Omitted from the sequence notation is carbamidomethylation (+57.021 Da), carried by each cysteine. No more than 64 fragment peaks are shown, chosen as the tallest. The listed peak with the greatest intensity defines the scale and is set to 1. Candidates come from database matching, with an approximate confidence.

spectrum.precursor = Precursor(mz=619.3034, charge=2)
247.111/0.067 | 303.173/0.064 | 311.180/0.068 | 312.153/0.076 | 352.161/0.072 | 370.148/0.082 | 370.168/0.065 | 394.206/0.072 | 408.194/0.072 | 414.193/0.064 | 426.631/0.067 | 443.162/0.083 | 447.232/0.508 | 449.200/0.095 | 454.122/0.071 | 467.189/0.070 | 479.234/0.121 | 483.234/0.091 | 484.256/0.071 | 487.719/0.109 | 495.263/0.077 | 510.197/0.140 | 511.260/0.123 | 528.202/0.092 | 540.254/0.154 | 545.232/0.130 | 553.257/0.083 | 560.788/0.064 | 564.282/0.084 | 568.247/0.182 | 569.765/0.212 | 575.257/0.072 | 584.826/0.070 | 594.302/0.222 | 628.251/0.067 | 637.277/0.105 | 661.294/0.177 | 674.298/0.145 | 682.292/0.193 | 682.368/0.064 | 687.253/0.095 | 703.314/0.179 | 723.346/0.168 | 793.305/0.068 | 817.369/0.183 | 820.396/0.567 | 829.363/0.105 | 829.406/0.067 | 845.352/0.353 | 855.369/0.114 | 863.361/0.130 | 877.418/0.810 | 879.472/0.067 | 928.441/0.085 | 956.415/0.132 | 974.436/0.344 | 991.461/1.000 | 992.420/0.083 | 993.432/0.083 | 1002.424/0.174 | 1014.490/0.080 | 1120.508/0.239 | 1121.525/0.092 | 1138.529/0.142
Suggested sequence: VFNGPEFHYK
Posterior probability: 99%
Mods: none | Elemental formula: C60H80N14O15 | Monoisotopic mass: 1236.5928 Da | Bond coverage: 7 of 9 | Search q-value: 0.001 | Measured neutral mass: 1236.592 Da
Fragment ions:
| m/z | ion |
|---|---|
| 447.232 | y3 |
| 487.719 | y8-NH3++ |
| 569.765 | y9++ |
| 594.302 | y4 |
| 723.346 | y5 |
| 820.396 | y6 |
| 877.418 | y7 |
| 974.436 | y8-NH3 |
| 991.461 | y8 |
| 1120.508 | y9-H2O |
| 1138.529 | y9 |

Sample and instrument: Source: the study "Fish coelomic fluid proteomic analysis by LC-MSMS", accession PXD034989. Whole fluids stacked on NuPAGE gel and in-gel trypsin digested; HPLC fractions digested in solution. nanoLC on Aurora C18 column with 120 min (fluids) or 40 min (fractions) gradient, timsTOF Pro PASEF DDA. The protease here was trypsin. Recorded on timsTOF Pro.